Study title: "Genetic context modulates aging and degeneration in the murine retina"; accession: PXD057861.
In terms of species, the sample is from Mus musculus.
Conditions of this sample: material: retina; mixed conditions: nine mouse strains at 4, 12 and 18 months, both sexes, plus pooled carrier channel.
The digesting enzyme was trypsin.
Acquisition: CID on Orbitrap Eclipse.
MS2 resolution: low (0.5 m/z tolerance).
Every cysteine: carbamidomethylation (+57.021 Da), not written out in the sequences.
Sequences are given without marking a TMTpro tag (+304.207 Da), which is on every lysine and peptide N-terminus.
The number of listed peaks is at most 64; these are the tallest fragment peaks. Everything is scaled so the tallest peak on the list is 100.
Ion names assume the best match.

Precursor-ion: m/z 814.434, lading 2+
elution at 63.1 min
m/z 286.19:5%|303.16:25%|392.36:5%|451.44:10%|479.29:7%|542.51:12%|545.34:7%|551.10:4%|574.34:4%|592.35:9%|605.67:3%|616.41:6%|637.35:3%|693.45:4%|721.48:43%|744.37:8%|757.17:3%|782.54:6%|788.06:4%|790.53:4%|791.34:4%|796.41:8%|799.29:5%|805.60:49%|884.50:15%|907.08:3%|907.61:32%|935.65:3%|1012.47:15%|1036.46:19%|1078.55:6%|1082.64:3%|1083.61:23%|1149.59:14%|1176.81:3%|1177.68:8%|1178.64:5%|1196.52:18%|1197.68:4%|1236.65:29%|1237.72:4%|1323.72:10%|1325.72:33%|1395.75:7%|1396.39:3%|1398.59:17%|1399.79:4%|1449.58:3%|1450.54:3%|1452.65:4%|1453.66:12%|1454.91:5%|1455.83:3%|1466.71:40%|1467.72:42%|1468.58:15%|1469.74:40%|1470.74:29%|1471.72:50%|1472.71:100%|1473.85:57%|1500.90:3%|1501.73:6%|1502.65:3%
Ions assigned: 303.16 -> y(2) +QR, 545.34 -> y(4) +LE, 616.41 -> y(5) +A, 744.37 -> y(6) +Q, 907.61 -> y(7) +Y, 1036.46 -> y(8) +E, 1149.59 -> y(9) +L, 1236.65 -> y(10) +S, 392.36 -> b(1) +S, 479.29 -> b(2) +S, 592.35 -> b(3) +L, 721.48 -> b(4) +E, 884.50 -> b(5) +Y, 1012.47 -> b(6) +Q, 1083.61 -> b(7) +A, 1196.52 -> b(8) +L, 1325.72 -> b(9) +E, 1453.66 -> b(10) +Q, 286.19 -> y(2)-17, 574.34 -> b(3)-18, 451.44 -> a(2), 693.45 -> a(4), 805.60 -> parent-18^2+, 1197.68 -> b(8) isotope, 1237.72 -> y(10) isotope
Assignment: SSLEYQALEQR, 0.99
Modifications: only the fixed ones | Formula: C64[13C]7H115N17[15N]2O24 | Backbone bonds with an ion: 10 of 10 | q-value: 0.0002 | Measured neutral mass: 1626.853 Da